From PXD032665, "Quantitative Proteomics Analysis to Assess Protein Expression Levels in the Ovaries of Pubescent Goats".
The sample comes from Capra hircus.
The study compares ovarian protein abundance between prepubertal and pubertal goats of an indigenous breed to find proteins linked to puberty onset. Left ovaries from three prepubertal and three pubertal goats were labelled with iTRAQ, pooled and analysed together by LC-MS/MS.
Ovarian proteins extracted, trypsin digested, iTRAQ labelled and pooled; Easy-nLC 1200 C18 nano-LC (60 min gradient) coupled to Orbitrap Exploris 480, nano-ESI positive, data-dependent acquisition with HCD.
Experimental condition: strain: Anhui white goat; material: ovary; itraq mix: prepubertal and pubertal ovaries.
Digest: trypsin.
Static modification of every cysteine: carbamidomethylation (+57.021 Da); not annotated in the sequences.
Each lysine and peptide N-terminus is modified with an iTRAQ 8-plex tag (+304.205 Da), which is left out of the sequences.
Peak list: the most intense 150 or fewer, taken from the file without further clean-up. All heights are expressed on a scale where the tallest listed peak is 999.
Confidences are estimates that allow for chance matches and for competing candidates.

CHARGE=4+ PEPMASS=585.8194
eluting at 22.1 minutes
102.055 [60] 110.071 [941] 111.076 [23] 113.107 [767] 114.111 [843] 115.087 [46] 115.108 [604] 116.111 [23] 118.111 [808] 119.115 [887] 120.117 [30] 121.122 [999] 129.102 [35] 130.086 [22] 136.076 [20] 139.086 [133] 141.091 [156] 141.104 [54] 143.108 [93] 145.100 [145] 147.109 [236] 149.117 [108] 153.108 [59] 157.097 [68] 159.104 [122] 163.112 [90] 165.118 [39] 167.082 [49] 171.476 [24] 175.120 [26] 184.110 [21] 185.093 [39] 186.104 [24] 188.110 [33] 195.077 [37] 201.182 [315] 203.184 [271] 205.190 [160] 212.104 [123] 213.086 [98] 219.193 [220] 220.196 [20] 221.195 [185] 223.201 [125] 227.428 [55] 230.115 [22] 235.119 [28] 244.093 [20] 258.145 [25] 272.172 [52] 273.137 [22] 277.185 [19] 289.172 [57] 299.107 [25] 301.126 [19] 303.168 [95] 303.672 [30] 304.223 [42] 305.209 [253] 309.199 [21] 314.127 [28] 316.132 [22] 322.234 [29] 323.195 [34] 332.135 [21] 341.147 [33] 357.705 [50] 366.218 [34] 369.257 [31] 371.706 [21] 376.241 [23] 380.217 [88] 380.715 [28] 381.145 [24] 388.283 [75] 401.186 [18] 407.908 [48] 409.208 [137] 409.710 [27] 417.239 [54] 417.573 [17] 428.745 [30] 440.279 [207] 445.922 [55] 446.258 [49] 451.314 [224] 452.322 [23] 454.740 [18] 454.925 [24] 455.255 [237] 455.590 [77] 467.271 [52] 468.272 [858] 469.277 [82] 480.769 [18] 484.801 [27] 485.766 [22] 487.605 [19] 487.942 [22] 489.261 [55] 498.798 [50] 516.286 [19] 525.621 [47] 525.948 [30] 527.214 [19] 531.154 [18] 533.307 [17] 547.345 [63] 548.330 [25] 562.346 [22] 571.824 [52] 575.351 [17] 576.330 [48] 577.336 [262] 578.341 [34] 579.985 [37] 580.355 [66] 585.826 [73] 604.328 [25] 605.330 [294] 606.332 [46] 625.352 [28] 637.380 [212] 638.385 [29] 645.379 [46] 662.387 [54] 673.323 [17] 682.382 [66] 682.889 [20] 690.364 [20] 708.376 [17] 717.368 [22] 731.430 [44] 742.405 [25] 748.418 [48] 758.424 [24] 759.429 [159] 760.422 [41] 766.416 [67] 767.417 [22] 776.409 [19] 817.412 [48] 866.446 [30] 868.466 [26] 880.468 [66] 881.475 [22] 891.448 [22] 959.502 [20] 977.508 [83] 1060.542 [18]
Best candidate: YHPDKNPNEGEK (high)
Modifications: only the fixed ones; Precursor neutral mass: 2339.248 Da
Marked peaks:
121.12  tag reporter
110.07  imm(H)
119.12  tag reporter
468.27  b1
114.11  tag reporter
118.11  tag reporter
113.11  tag reporter
115.11  tag reporter
605.33  b2
577.34  a2
305.21  intact tag
455.26  b6³⁺
451.31  y1
637.38  y3
440.28  a1
759.43  int PDKN
409.21  b4²⁺
213.09  int PD
303.17  b2²⁺
977.51  y6
469.28  b1 13C
455.59  b6³⁺ 13C
766.42  y4
880.47  y5
682.38  b6²⁺
580.36  y2
547.35  int KN
102.06  imm(E)
489.26  y6²⁺
417.24  b5³⁺
748.42  y4-H2O
817.41  b4
525.62  b8³⁺
606.33  b2 13C
645.38  int PDK
578.34  a2 13C
303.67  b2²⁺ 13C
120.12  tag reporter
638.39  y3 13C
625.35  b5²⁺
235.12  int HP
409.71  b4²⁺ 13C
868.47  y10²⁺
548.33  int DK
111.08  imm(H) 13C
116.11  tag reporter
452.32  y1 13C
487.94  b7³⁺ 13C
562.35  y2-H2O
767.42  y4 13C
881.48  y5 13C
244.09  int NE
136.08  imm(Y)
682.89  b6²⁺ 13C
959.50  y6-H2O
487.61  b7³⁺
417.57  b5³⁺ 13C